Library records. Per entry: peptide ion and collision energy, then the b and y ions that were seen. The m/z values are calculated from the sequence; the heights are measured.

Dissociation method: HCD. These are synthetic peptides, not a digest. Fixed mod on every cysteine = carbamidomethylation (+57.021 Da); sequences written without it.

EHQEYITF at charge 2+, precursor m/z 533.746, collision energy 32
(166.086 1.00) y1
(267.109 0.20) b2
(267.134 0.82) y2
(344.140 0.02) b5^2+
(395.167 0.32) b3
(451.206 0.02) b7^2+
(524.210 0.53) b4
(687.273 0.88) b5
(800.357 0.38) b6
(901.405 0.06) b7

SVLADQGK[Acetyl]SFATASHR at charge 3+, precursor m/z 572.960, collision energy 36
(175.119 0.20) y1
(187.108 0.55) b2
(286.151 0.03) y5^2+
(300.192 0.14) b3
(312.178 0.11) y2
(371.229 0.01) b4
(399.210 0.23) y3
(470.247 0.28) y4
(523.773 0.04) y9^2+
(552.283 0.07) y10^2+
(571.295 0.53) y5
(616.313 0.06) y11^2+
(624.317 0.06) b12^2+
(642.332 0.58) y6
(673.826 0.08) y12^2+
(709.345 0.09) y13^2+
(765.887 0.07) y14^2+
(789.400 0.42) y7
(876.432 1.00) y8
(1046.538 0.18) y9
(1103.559 0.48) y10
(1231.618 0.04) y11
(1346.645 0.03) y12

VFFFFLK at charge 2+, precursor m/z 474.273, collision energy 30
(147.113 0.09) y1
(247.144 0.22) b2
(260.197 0.22) y2
(351.205 0.01) y5^2+
(394.213 0.02) b3
(407.265 0.24) y3
(424.739 0.01) y6^2+
(554.334 0.25) y4
(701.402 1.00) y5
(848.471 0.53) y6

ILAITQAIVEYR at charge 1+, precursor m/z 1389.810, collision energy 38
(175.119 0.48) y1
(227.175 0.67) b2
(298.213 1.00) b3
(338.182 0.74) y2
(411.297 0.15) b4
(512.344 0.11) b5
(566.293 0.09) y4
(640.403 0.10) b6
(679.377 0.07) y5
(711.440 0.27) b7
(750.414 0.09) y6
(824.524 0.05) b8
(878.473 0.05) y7
(979.521 0.08) y8

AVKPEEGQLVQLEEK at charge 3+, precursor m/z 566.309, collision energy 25
(147.113 0.07) y1
(171.113 0.21) b2
(276.155 0.13) y2
(299.208 0.03) b3
(323.674 0.05) y5^2+
(327.676 0.02) b6^2+
(356.187 0.03) b7^2+
(373.208 0.16) y6^2+
(405.198 0.11) y3
(420.217 0.26) b8^2+
(429.750 0.11) y7^2+
(476.759 0.22) b9^2+
(493.779 0.03) y8^2+
(518.282 0.30) y4
(522.290 0.01) y9^2+
(525.303 0.03) b5
(526.293 0.05) b10^2+
(590.322 0.03) b11^2+
(646.341 0.87) y5
(646.864 0.01) b12^2+
(654.346 0.09) b6
(699.859 0.17) y12^2+
(711.367 0.10) b7
(745.409 1.00) y6
(763.907 0.38) y13^2+
(813.441 0.04) y14^2+
(839.426 0.72) b8
(858.493 0.53) y7
(952.510 0.38) b9
(986.552 0.02) y8
(1051.578 0.04) b10
(1179.637 0.02) b11

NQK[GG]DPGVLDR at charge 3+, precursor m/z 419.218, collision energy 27
(175.119 0.22) y1
(202.119 0.08) y3^2+
(243.109 0.10) b2
(251.653 0.04) y4^2+
(290.146 0.21) y2
(300.640 0.04) b4^2+
(328.690 0.42) y6^2+
(386.203 0.04) y7^2+
(403.230 1.00) y3
(485.247 0.04) b3
(502.298 0.29) y4
(507.272 0.09) y8^2+
(559.320 0.39) y5
(600.274 0.11) b4
(656.373 0.49) y6
(754.348 0.10) b6
(771.400 0.04) y7
(853.416 0.03) b7

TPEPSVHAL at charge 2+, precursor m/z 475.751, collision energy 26
(132.102 0.08) y1
(199.108 0.35) b2
(203.139 0.10) y2
(263.653 0.01) y5^2+
(312.179 0.06) y6^2+
(328.150 0.27) b3
(340.198 0.16) y3
(374.685 0.38) b7^2+
(376.701 0.02) y7^2+
(410.203 0.30) b8^2+
(425.227 0.84) y8^2+
(439.266 0.03) y4
(526.298 0.11) y5
(611.304 0.08) b6
(623.351 1.00) y6
(748.362 0.08) b7
(752.394 0.19) y7
(849.446 0.07) y8

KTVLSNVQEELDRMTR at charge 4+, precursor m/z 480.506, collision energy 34
(175.119 0.47) y1
(230.150 0.03) b2
(276.167 0.03) y2
(282.158 0.27) y4^2+
(322.192 0.03) b6^2+
(329.218 0.12) b3
(339.671 0.06) y5^2+
(396.213 0.21) y6^2+
(407.207 0.06) y3
(426.215 0.02) y10^3+
(442.302 0.18) b4
(460.735 0.27) y7^2+
(525.256 1.00) y8^2+
(529.334 0.10) b5
(563.308 0.14) y4
(589.285 0.90) y9^2+
(638.819 0.16) y10^2+
(643.377 0.31) b6
(695.841 0.05) y11^2+
(742.446 0.09) b7
(791.419 0.03) y6

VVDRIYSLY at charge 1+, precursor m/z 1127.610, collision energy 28
(199.144 0.04) b2
(295.165 0.04) y2
(470.272 0.29) b4
(583.356 0.08) b5
(746.420 0.10) b6
(814.446 1.00) y6
(833.452 0.13) b7
(929.473 0.08) y7
(946.536 0.50) b8

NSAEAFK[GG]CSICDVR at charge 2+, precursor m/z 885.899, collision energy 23
(175.119 0.49) y1
(202.082 0.23) b2
(274.187 0.59) y2
(389.214 0.21) y3
(402.162 0.35) b4
(473.199 0.30) b5
(549.245 0.41) y4
(620.267 0.24) b6
(662.329 0.22) y5
(749.361 0.37) y6
(749.842 0.35) y11^2+
(785.361 0.59) y12^2+
(828.877 0.94) y13^2+
(862.405 0.45) b7
(909.392 1.00) y7
(1151.530 0.81) y8
(1298.598 0.66) y9
(1369.635 0.64) y10
(1497.610 0.25) b12
(1596.678 0.33) b13

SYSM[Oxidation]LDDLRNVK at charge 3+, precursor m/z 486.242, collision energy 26
(147.113 0.03) y1
(251.103 0.11) b2
(315.208 0.15) y5^2+
(338.135 0.01) b3
(372.722 0.02) y6^2+
(430.235 0.02) y7^2+
(486.777 0.13) y8^2+
(560.295 0.07) y9^2+
(603.811 1.00) y10^2+
(629.409 0.02) y5
(685.343 0.05) y11^2+
(859.463 0.01) y7
(972.547 0.02) y8

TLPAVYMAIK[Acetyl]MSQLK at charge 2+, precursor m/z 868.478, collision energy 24
(147.113 0.04) y1
(215.139 0.05) b2
(260.197 0.05) y2
(383.229 0.05) b4
(388.255 0.05) y3
(475.287 0.10) y4
(482.297 0.07) b5
(606.328 0.09) y5
(645.361 0.02) b6
(761.412 1.00) y13^2+
(776.433 0.13) y6
(817.954 0.01) y14^2+
(889.518 0.10) y7
(960.555 0.15) y8
(1091.595 0.11) y9
(1130.628 0.02) b10
(1254.658 0.29) y10
(1353.727 0.07) y11
(1521.817 0.11) y13

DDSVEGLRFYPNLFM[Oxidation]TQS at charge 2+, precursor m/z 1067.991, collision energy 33
(106.050 0.03) y1
(231.061 0.07) b2
(234.108 0.22) y2
(318.093 0.18) b3
(335.156 0.23) y3
(417.162 0.04) b4
(482.192 0.14) y4
(546.204 0.03) b5
(603.226 0.04) b6
(629.260 0.07) y5
(640.301 0.03) b11^2+
(697.323 0.07) b12^2+
(716.310 0.03) b7
(753.865 0.27) b13^2+
(827.399 0.04) b14^2+
(872.411 0.26) b8
(953.440 0.30) y8
(1019.479 0.22) b9
(1182.543 1.00) b10
(1279.595 0.03) b11
(1393.638 0.20) b12
(1506.722 0.12) b13